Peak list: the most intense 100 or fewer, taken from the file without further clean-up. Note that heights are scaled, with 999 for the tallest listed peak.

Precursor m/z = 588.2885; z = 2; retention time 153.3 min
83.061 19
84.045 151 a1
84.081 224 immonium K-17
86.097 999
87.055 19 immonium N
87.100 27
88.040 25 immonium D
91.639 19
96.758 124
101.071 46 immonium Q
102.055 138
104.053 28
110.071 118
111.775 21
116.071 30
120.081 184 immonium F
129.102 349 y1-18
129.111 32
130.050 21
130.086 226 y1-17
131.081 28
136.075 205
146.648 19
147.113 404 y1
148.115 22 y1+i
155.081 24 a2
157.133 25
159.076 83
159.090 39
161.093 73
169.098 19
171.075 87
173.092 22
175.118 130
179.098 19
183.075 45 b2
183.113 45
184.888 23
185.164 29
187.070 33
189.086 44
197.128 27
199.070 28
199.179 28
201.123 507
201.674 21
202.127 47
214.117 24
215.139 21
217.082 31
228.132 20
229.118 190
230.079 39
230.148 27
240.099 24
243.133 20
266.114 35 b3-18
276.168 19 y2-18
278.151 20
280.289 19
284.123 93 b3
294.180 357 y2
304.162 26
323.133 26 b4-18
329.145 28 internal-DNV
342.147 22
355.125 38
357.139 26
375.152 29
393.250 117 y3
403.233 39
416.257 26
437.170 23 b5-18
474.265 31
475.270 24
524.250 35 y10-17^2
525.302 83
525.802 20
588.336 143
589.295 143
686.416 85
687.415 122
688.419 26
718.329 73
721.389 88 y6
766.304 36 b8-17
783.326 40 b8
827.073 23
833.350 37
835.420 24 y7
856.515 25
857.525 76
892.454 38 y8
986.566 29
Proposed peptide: [Gln->pyro-Glu]-QATGNDNVVFK - 99%
PTMs: cyclisation to pyroglutamate on the N-terminus
Molecular formula: C51H78N14O18
Cleavages seen: 7 of 10
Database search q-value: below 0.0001
Protein match: Retinol dehydrogenase 14 (TRIADDRAFT_28989, B3S538)
Neutral mass: 1174.562 Da

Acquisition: Taxonomy: Trichoplax sp. H2. Sample details: material: whole animals. The peptides come from proteins digested with trypsin. Data were collected with HCD fragmentation on Q Exactive.